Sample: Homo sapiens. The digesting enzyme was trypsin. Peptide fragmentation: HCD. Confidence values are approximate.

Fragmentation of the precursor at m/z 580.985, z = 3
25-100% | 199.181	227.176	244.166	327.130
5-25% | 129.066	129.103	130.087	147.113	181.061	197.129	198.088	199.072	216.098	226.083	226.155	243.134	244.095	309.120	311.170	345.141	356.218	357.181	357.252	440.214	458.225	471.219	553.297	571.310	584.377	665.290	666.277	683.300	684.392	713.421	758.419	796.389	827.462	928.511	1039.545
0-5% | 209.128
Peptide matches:
#1 LIESQIQ[+0.9840]TNENLIPK (0.90)
#2 LIESQIQTNENLIPK via the M+1 peak (0.10)
Calculated monoisotopic mass: 1739.9305 Da
Matched intensity: 82%
Cleavages seen: 11 of 14
Source protein: Transketolase-like protein 2 (TKTL2, Q9H0I9)
Residues: 277-291
Protein's organism: Homo sapiens
Assignments (top candidate):
mz,ion
129.10,y1-H2O
130.09,y1-NH3
147.11,y1
198.09,int(SQ-H2O)
199.18,a2
216.10,int(SQ)
226.08,int(NE-H2O)
226.16,y2-H2O
227.18,b2
243.13,int(IE)
244.10,int(NE)
244.17,y2
327.13,int(ESQ-H2O)
345.14,int(ESQ)
356.22,b3
357.25,y3
458.23,int(IESQ)
471.22,int(NENL)
553.30,b5-H2O
571.31,b5
584.38,y5
684.39,b6
713.42,y6
827.46,y7
928.51,y8
1039.55,y9-H2O